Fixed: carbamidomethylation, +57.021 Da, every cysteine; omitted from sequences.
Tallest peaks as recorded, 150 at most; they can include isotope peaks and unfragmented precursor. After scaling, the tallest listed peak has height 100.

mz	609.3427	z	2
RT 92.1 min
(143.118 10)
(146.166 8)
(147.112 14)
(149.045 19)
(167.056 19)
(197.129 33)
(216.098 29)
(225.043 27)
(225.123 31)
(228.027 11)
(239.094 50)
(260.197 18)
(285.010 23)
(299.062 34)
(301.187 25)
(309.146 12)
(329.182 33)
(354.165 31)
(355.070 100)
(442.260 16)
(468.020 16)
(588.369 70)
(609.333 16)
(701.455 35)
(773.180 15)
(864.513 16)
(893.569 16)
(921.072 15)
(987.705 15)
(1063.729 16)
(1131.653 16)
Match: (-17.03)-QLEYITGGLIK
Chance of being right: 0.99
Monoisotopic mass: 1216.6703 Da
Error: +0.4 ppm
Intensity explained: 39%
Bond coverage: 6 of 10
Observed mass: 1216.671 Da
Stretches of unproven order: Q1-L2, T6-L9
Identified fragments: 147.112 is y1 +K, 260.197 is y2 +I, 588.369 is y6, 701.455 is y7 +I, 864.513 is y8 +Y, 225.123 is b2 +(-17.03)-QL, 354.165 is b3 +E, 197.129 is a2, 216.098 is internal TGG, 329.182 is internal ITGG

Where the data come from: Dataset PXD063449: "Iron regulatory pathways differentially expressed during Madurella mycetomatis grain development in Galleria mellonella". Origin (species): Madurella mycetomatis. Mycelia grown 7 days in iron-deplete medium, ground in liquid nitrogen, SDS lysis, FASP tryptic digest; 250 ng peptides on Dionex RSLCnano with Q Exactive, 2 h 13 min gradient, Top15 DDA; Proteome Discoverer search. Sample details: strain: MM55; material: mycelia; treatment: iron limitation; time: 7 days; medium: iron-deplete yeast nitrogen base with glucose and glutamine, pH 6.5; extract: SDS lysate, FASP tryptic digest. Cleaved with trypsin. Spectra were recorded on Q Exactive using HCD fragmentation.